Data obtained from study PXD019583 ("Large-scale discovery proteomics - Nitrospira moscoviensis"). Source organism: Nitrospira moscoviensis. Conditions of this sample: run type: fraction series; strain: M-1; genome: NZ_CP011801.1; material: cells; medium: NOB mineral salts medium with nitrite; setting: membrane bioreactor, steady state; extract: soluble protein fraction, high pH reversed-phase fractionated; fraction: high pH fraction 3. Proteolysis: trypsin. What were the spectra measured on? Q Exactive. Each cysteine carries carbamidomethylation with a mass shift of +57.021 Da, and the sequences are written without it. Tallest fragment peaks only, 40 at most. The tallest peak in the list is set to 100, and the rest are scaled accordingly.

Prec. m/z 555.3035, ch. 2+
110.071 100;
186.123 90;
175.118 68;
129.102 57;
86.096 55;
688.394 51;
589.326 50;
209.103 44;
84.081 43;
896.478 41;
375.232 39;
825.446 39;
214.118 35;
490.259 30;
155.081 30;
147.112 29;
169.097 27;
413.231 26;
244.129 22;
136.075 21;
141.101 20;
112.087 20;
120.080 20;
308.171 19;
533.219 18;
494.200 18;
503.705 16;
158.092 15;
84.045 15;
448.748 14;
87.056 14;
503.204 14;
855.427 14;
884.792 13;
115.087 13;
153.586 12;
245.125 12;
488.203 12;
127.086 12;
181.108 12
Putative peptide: NVAHVVDLSR
Reliability: very high, 99%
Mods: none; Formula: C47H80N16O15; Explained intensity: 65%; Stretches of unproven order: N1-V2, L8-S9
Labelled peaks: 110.071 imm H, 186.123 a2, 175.118 y1, 86.096 imm L/I, 688.394 y6, 589.326 y5, 209.103 int AH, 896.478 y8, 375.232 y3, 825.446 y7, 214.118 b2, 490.259 y4, 413.231 y7(2+), 112.087 imm R-17, 308.171 int VAH, 158.092 y1-17, 448.748 y8(2+), 87.056 a1, 245.125 y2-17, 181.108 int AH-28